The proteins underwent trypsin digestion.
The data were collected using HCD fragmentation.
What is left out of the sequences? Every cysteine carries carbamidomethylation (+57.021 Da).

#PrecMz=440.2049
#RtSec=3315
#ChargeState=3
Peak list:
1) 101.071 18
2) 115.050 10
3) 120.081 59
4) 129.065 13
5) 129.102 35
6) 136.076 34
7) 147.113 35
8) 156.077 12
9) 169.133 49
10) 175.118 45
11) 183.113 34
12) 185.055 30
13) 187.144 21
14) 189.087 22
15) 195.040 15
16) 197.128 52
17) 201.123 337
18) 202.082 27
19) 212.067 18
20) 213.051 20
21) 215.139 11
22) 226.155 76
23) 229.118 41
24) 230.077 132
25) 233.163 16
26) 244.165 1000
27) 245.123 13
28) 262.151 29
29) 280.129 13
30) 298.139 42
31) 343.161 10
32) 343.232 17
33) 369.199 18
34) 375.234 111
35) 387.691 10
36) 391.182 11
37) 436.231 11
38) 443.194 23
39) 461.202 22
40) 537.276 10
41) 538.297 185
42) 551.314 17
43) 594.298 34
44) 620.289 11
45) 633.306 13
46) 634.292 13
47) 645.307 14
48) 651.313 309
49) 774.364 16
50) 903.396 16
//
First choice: SNTLEEFEHGR
P(correct): 75%
Other contenders: none
Observed mass: 1317.593 Da
Fragment ions: [(120.081, "immonium F"), (175.118, "y1"), (185.055, "b2-17"), (202.082, "b2"), (369.199, "y3"), (443.194, "y7-18^2+"), (645.307, "y5"), (903.396, "y7")]